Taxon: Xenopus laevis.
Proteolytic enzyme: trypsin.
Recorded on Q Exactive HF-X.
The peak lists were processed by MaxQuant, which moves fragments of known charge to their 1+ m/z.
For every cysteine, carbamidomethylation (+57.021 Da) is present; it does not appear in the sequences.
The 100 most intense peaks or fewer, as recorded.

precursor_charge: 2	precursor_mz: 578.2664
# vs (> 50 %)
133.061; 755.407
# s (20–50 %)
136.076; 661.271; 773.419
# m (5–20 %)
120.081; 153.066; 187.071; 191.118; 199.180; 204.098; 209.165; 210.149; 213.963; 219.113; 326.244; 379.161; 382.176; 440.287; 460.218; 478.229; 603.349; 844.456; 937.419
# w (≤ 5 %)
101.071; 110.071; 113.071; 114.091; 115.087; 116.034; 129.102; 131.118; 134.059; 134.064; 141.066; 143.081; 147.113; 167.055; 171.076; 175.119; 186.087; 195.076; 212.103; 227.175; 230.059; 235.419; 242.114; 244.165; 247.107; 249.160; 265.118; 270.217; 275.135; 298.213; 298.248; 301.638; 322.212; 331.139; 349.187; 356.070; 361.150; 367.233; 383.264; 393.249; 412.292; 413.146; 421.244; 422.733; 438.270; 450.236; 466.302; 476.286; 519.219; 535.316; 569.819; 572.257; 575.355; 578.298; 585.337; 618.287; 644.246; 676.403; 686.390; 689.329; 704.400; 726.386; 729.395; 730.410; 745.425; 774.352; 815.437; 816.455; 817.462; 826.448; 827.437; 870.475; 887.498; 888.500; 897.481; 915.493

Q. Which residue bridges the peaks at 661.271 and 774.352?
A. The spacing comes out at 113.081. That corresponds to leucine or isoleucine (L/I), residue mass 113.084.

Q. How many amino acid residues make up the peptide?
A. The peptide is 9 residues long.

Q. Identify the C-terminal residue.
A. Residue: arginine (R).

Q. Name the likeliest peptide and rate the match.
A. AFYLPNCDR (secure)

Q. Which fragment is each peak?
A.
y1 175.12
y5 661.27
y5^2+ 331.14
y6 774.35
y7 937.42
b2 219.11
b3 382.18
y5-17 644.25
b6-17 689.33
a2 191.12
immonium F 120.08
immonium Y 136.08

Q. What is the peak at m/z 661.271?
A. Assignment for m/z 661.271: y5, i.e. the last 5 residues (PNCDR), charge 1+.

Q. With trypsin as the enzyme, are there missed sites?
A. No.

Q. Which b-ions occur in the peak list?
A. b2 and b3.